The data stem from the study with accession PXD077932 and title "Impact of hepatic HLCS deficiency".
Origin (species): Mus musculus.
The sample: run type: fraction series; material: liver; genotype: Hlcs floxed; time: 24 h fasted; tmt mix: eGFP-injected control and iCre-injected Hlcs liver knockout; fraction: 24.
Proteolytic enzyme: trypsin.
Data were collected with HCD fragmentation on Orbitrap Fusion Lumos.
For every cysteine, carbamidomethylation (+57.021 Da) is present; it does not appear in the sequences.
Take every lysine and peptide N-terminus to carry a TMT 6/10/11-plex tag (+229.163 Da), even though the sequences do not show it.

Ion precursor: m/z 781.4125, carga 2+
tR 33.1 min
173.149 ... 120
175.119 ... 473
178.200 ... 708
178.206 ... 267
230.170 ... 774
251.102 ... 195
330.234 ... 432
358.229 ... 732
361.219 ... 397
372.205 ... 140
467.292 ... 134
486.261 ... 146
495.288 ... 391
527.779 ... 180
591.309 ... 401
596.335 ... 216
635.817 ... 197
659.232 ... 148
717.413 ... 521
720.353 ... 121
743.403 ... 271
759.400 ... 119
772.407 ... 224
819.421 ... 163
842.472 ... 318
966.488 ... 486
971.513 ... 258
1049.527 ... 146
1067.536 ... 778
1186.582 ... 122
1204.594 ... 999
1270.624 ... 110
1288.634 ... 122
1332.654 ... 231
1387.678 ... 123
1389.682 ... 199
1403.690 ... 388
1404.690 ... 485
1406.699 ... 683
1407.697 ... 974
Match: QHTFVETESVR 99%
Molecular formula: C65[13C]4H109N18[15N]O22 | Explained intensity: 62% | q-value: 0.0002 | Protein match: Coatomer subunit delta (Arcn1, Q5XJY5) | Protein positions: 45-55 | Protein's organism: Mus musculus | Residues the ladder does not order: T7-E8
Identified fragments:
175.119: y1
230.170: intact tag
330.234: a1
358.229: b1
361.219: y3
467.292: a2
486.261: b6^2+
495.288: b2
527.779: b7-18^2+
591.309: y5
596.335: b3
635.817: b9-18^2+
720.353: y6
743.403: b4
772.407: prec-18^2+
819.421: y7
842.472: b5
966.488: y8
971.513: b6
1049.527: y9-18
1067.536: y9
1186.582: y10-18
1204.594: y10
1270.624: b9-18
1288.634: b9